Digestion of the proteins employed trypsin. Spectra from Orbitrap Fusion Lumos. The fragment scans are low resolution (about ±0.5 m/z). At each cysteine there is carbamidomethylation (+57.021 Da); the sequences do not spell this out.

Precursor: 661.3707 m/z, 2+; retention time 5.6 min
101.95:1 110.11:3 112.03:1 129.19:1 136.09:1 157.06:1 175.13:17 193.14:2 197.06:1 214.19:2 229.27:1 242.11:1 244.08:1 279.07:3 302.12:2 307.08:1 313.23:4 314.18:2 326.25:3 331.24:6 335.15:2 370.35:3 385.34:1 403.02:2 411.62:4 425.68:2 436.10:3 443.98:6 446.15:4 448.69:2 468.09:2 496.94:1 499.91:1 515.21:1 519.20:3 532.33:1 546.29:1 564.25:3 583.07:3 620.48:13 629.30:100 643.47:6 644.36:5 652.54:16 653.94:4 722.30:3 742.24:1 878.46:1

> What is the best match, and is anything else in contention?
1) QIALHAELDRR (high, 99%)

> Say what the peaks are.
175.13 is y1, 652.54 is precursor-H2O²⁺, 331.24 is y2, 446.15 is y3, 110.11 is H immonium, 214.19 is a2

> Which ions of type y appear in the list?
y1, y2 and y3.

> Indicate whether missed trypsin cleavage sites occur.
missed=1; after R10.

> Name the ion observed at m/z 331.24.
That peak, m/z 331.24, is y2: the last 2 residues (RR), charge 1+.